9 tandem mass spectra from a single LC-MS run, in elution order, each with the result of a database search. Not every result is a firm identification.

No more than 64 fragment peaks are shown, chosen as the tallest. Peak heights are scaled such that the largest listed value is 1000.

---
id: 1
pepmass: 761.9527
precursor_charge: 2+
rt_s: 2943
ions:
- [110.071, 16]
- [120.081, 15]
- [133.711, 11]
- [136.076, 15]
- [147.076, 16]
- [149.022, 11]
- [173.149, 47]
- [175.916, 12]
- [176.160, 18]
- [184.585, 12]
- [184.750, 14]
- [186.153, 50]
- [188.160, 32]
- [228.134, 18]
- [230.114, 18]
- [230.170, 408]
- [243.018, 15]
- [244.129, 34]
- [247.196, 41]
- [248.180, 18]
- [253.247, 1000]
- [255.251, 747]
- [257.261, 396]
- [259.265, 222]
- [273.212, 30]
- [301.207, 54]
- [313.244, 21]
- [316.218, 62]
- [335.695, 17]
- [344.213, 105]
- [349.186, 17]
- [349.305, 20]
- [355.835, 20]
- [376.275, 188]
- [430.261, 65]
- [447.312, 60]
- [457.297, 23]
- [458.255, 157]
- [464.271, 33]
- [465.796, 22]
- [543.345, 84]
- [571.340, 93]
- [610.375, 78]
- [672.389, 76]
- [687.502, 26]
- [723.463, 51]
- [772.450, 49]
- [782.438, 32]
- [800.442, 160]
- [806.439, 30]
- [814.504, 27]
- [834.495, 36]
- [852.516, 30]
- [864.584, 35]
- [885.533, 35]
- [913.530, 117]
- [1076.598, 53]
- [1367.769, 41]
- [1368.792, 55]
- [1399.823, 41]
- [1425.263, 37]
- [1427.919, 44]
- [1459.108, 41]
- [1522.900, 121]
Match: [TMT6plex]-NNLTQLYAK[TMT6plex] (high, 99%)
Error: -0.8 ppm; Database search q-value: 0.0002
Labelled peaks:
  376.275 y1
  447.312 y2
  610.375 y3
  723.463 y4
  344.213 b1
  458.255 b2
  571.340 b3
  672.389 b4
  800.442 b5
  913.530 b6
  1076.598 b7
  834.495 y5-NH3
  782.438 b5-H2O
  316.218 a1
  430.261 a2
  543.345 a3
  772.450 a5
  885.533 a6
  1522.900 prec
  136.076 Y immonium
  230.170 cleaved tag

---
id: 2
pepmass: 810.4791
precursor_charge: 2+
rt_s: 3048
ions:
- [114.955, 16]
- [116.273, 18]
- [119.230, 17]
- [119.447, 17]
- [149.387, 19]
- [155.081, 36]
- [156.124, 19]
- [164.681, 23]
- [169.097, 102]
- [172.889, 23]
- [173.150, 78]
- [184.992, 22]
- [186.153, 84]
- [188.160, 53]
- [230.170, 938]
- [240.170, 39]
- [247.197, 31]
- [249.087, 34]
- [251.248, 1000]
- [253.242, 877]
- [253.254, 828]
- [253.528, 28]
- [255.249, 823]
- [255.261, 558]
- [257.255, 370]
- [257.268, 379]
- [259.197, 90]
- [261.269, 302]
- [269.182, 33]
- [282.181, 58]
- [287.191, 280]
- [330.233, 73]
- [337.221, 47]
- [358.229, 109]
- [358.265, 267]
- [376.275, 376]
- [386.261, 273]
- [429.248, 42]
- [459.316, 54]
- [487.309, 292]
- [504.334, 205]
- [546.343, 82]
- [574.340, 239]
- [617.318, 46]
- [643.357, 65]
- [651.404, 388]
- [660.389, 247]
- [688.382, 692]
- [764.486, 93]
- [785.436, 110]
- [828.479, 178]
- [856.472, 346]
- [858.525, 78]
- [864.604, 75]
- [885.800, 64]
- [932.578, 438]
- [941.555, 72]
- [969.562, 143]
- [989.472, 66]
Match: [TMT6plex]-GVTSNPAIFQK[TMT6plex] (high, 99%)
Error: -0.7 ppm; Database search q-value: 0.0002
Labelled peaks:
  376.275 y1
  504.334 y2
  651.404 y3
  764.486 y4
  932.578 y6
  287.191 b1
  386.261 b2
  487.309 b3
  574.340 b4
  688.382 b5
  785.436 b6
  856.472 b7
  969.562 b8
  259.197 a1
  358.265 a2
  459.316 a3
  546.343 a4
  660.389 a5
  828.479 a7
  941.555 a8
  282.181 int PAI
  429.248 int PAIF
  230.170 cleaved tag

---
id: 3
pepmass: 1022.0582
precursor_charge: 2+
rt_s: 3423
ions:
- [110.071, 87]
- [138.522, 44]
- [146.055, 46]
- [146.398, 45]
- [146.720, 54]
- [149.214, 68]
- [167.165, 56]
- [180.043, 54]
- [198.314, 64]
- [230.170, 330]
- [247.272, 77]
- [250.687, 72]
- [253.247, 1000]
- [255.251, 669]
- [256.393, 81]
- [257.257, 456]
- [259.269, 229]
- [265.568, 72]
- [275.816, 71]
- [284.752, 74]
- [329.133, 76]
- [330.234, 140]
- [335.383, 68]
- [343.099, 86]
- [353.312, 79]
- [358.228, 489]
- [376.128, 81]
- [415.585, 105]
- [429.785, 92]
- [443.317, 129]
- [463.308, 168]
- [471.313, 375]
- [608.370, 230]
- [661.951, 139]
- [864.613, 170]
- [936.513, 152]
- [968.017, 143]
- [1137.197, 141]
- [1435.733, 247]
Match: [TMT6plex]-GALHPSSLDMWGVSK[TMT6plex] (fairly high, 90%)
Error: -0.3 ppm; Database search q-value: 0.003
Labelled peaks:
  463.308 y2
  936.513 y6
  1435.733 y11
  358.228 b2
  471.313 b3
  608.370 b4
  330.234 a2
  443.317 a3
  110.071 H immonium
  230.170 cleaved tag

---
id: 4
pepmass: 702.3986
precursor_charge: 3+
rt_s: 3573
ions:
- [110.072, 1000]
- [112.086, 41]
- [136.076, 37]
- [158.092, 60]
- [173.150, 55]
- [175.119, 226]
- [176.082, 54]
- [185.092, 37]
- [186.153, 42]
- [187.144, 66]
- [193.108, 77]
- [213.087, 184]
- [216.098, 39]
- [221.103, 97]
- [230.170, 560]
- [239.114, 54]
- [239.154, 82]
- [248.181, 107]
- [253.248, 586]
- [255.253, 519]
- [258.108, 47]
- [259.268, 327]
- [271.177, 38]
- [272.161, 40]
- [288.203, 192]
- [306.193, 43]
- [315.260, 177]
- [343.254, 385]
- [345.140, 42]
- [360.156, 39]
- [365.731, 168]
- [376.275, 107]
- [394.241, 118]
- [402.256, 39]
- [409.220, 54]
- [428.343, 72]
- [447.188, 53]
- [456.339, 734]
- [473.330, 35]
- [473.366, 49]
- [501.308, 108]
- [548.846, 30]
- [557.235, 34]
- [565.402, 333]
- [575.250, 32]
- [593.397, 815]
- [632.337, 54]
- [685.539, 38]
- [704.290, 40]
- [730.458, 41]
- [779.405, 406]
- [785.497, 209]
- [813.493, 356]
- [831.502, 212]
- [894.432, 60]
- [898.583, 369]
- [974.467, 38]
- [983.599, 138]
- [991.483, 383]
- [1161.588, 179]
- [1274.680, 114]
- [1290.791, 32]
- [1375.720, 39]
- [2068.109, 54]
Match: [TMT6plex]-ILHHTIGLPDFSQELR (high, 99%)
Error: +5.1 ppm; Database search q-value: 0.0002
Labelled peaks:
  175.119 y1
  288.203 y2
  632.337 y5
  779.405 y6
  894.432 y7
  991.483 y8
  1161.588 y10
  1274.680 y11
  1375.720 y12
  343.254 b1
  456.339 b2
  593.397 b3
  730.458 b4
  365.731 b4²⁺
  831.502 b5
  501.308 b7²⁺
  158.092 y1-NH3
  271.177 y2-NH3
  974.467 y8-NH3
  813.493 b5-H2O
  983.599 b7-H2O
  548.846 b8-H2O²⁺
  315.260 a1
  428.343 a2
  565.402 a3
  185.092 int PD-CO
  213.087 int PD
  216.098 int SQ
  221.103 int HT-H2O
  239.114 int HT
  258.108 int QE
  272.161 int TIG
  345.140 int SQE
  360.156 int PDF
  409.220 int HTIG
  447.188 int PDFS
  575.250 int PDFSQ
  704.290 int PDFSQE
  110.072 H immonium
  112.086 R-NH3 immonium
  230.170 cleaved tag

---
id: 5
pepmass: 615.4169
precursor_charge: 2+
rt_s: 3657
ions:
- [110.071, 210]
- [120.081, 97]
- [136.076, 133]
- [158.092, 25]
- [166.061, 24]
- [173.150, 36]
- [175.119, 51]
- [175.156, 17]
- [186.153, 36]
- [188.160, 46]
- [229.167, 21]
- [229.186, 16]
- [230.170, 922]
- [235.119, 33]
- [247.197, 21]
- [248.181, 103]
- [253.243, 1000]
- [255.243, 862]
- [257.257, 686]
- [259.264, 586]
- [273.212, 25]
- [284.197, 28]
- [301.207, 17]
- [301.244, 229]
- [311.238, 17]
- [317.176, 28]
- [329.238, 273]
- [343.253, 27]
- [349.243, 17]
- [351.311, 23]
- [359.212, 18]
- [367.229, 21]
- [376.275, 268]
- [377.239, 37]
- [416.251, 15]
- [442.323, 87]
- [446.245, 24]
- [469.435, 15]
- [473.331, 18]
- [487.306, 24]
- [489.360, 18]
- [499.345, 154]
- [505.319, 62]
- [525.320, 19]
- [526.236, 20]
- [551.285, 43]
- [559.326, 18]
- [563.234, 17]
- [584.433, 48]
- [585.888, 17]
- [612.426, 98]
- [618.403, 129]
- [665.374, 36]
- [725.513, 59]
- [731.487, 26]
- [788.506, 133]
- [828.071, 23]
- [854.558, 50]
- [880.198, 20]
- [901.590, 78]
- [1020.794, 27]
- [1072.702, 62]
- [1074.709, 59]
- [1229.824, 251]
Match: [TMT6plex]-VIGILEK[TMT6plex] (very low, 25%) / [TMT6plex]-VLGLLEK[TMT6plex] (very low, 25%) / [TMT6plex]-VLGLIEK[TMT6plex] (very low, 25%) / [TMT6plex]-VLGILEK[TMT6plex] (very low, 25%)
Labelled peaks under the best match:
  376.275 y1
  505.319 y2
  618.403 y3
  731.487 y4
  788.506 y5
  901.590 y6
  329.238 b1
  442.323 b2
  499.345 b3
  612.426 b4
  725.513 b5
  854.558 b6
  487.306 y2-H2O
  301.244 a1
  584.433 a4
  1229.824 prec
  284.197 int IGI
  230.170 cleaved tag

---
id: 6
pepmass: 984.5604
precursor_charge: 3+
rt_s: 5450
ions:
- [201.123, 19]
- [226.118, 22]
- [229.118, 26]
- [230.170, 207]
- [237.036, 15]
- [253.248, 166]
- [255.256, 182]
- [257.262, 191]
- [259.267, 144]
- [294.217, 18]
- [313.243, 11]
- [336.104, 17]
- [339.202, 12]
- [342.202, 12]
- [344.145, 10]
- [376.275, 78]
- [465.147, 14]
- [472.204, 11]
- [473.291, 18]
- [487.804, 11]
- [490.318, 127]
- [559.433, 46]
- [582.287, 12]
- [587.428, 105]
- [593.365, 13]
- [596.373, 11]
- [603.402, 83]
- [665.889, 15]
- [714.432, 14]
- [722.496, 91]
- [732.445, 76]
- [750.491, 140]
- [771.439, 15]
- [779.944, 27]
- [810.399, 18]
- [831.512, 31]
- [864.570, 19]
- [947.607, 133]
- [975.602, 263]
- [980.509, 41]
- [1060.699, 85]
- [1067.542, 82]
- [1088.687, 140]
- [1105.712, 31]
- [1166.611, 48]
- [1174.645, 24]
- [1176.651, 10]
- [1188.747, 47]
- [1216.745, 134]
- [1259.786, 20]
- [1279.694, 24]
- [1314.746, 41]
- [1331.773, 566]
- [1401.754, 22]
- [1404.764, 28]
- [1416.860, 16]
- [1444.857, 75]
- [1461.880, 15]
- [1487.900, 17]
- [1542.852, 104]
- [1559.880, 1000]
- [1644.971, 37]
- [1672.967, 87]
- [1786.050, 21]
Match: [+229.1629]-K[+229.1629]YPQLQDLDILVSC[+45.9877]VEINK[+229.1629] (fairly high, 90%)
Labelled peaks:
  376.275 y1
  490.318 y2
  603.402 y3
  732.445 y4
  831.512 y5
  980.509 y6
  1067.542 y7
  1166.611 y8
  1279.694 y9
  587.428 b1
  294.217 b1²⁺
  750.491 b2
  975.602 b4
  1088.687 b5
  1216.745 b6
  1331.773 b7
  1444.857 b8
  1559.880 b9
  1672.967 b10
  1786.050 b11
  473.291 y2-NH3
  714.432 y4-H2O
  1314.746 b7-NH3
  1542.852 b9-NH3
  771.439 b9-H2O²⁺
  559.433 a1
  722.496 a2
  947.607 a4
  1188.747 a6
  1416.860 a8
  1644.971 a10
  201.123 int DL-CO
  226.118 int PQ
  229.118 int DL
  237.036 int SC[+45.9877]
  336.104 int VSC[+45.9877]
  339.202 int PQL
  342.202 int LDI
  344.145 int DLD
  465.147 int SC[+45.9877]VE
  472.204 int QDLD
  582.287 int PQLQD
  230.170 cleaved tag

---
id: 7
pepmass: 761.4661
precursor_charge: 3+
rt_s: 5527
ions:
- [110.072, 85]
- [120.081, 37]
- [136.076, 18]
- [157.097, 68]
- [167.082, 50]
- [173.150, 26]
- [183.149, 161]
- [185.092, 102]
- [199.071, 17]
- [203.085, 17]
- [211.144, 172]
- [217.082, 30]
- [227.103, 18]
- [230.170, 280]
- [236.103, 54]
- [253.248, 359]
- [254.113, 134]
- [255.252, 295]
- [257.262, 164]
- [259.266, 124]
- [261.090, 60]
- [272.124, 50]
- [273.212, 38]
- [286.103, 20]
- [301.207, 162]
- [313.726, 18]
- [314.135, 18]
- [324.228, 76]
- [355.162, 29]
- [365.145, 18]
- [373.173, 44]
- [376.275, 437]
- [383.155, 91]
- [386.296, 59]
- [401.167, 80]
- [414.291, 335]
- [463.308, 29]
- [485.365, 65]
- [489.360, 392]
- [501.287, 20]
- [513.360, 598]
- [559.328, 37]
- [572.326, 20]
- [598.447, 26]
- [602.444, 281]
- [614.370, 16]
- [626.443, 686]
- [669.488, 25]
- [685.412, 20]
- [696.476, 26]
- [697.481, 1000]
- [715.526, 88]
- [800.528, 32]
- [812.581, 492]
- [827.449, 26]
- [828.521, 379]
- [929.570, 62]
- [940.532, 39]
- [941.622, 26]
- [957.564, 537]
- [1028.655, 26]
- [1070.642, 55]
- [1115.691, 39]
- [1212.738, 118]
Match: [TMT6plex]-ALVLAMEIPSSEPLLLK[TMT6plex] (high, 99%)
Error: +1.2 ppm; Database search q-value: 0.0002
Labelled peaks:
  376.275 y1
  489.360 y2
  602.444 y3
  715.526 y4
  812.581 y5
  941.622 y6
  1028.655 y7
  1115.691 y8
  1212.738 y9
  301.207 b1
  414.291 b2
  513.360 b3
  626.443 b4
  697.481 b5
  828.521 b6
  957.564 b7
  1070.642 b8
  273.212 a1
  386.296 a2
  485.365 a3
  598.447 a4
  669.488 a5
  800.528 a6
  929.570 a7
  157.097 int PS-CO
  167.082 int PS-H2O
  183.149 int IP-CO
  185.092 int PS
  199.071 int SE-H2O
  203.085 int AM
  211.144 int IP
  217.082 int SE
  227.103 int EP
  254.113 int PSS-H2O
  261.090 int ME
  272.124 int PSS
  314.135 int SEP
  324.228 int PLL
  401.167 int PSSE
  230.170 cleaved tag

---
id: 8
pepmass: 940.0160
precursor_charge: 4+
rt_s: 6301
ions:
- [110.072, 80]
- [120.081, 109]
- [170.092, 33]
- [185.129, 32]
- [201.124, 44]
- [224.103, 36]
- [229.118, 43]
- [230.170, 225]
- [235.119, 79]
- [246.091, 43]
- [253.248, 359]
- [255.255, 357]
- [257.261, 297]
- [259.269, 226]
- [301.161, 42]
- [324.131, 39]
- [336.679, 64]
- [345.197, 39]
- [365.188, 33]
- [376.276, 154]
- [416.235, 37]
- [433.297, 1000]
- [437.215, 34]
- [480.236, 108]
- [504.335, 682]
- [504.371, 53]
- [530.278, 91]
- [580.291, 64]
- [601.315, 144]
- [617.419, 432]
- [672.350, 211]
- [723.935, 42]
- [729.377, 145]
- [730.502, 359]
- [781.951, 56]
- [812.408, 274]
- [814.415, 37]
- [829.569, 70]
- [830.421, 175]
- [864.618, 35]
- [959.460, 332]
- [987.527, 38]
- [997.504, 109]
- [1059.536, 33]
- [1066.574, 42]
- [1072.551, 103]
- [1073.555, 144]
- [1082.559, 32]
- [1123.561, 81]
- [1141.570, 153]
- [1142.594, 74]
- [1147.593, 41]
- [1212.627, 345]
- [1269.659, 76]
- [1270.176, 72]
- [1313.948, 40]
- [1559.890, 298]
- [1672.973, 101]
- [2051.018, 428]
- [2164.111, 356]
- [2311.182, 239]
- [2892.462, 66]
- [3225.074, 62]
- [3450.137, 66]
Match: [TMT6plex]-DANAAGTEISALEGVVEHGLFLNMATSVIIAGK[TMT6plex] (high, 99%)
Error: +4.7 ppm; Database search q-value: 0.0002
Labelled peaks:
  376.276 y1
  433.297 y2
  504.335 y3
  617.419 y4
  730.502 y5
  829.569 y6
  723.935 y12²⁺
  345.197 b1
  416.235 b2
  530.278 b3
  601.315 b4
  672.350 b5
  729.377 b6
  830.421 b7
  959.460 b8
  1072.551 b9
  997.504 b18²⁺
  2051.018 b19
  2164.111 b20
  1082.559 b20²⁺
  2311.182 b21
  1212.627 b22²⁺
  1269.659 b23²⁺
  812.408 b7-H2O
  1141.570 b10-H2O
  1073.555 b20-H2O²⁺
  185.129 int AL
  201.124 int IS
  229.118 int VE
  246.091 int NM
  324.131 int EHG
  437.215 int EHGL
  110.072 H immonium
  120.081 F immonium
  230.170 cleaved tag

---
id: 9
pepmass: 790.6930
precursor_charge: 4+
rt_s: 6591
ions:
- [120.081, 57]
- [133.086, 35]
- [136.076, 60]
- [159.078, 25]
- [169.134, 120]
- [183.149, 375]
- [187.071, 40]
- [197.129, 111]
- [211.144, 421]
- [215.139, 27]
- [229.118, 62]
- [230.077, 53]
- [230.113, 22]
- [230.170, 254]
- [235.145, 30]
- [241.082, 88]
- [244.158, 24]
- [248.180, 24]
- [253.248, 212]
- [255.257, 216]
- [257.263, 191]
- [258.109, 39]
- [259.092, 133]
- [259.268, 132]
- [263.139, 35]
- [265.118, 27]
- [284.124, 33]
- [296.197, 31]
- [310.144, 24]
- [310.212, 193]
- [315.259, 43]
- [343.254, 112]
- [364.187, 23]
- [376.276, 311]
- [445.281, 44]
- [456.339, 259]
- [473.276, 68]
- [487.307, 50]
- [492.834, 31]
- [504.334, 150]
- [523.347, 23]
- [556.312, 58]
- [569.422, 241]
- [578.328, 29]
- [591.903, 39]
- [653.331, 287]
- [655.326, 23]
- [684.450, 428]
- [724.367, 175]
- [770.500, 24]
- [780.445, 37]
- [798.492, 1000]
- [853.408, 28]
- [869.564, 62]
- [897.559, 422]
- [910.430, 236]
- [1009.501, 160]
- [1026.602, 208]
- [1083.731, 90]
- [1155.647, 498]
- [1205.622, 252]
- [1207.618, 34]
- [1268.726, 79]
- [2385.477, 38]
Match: [+229.1629]-LLIDNVEELLPIVYTPVVGEAC[+45.9877]QK[+229.1629] (fairly high, 90%)
Labelled peaks:
  376.276 y1
  504.334 y2
  653.331 y3
  724.367 y4
  853.408 y5
  910.430 y6
  1009.501 y7
  1205.622 y9
  343.254 b1
  456.339 b2
  569.422 b3
  684.450 b4
  798.492 b5
  897.559 b6
  1026.602 b7
  1155.647 b8
  1268.726 b9
  487.307 y2-NH3
  244.158 y2-NH3²⁺
  315.259 a1
  770.500 a5
  869.564 a6
  159.078 int GE-CO
  169.134 int PV-CO
  183.149 int LP-CO
  187.071 int GE
  197.129 int PV
  211.144 int LP
  229.118 int ID
  230.077 int DN
  235.145 int VY-CO
  241.082 int EE-H2O
  258.109 int GEA
  259.092 int EE
  263.139 int VY
  265.118 int YT
  296.197 int PVV
  310.212 int PIV
  364.187 int VYT
  473.276 int PIVY
  136.076 Y immonium
  230.170 cleaved tag

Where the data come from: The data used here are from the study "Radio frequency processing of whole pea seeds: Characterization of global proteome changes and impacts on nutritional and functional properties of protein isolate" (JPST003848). In terms of species, the sample is from Lathyrus oleraceus subsp. oleraceus. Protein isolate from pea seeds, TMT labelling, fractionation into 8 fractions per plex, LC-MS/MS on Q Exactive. Sample details: material: seed protein isolate. Proteins were proteolysed with trypsin. The data come from Q Exactive.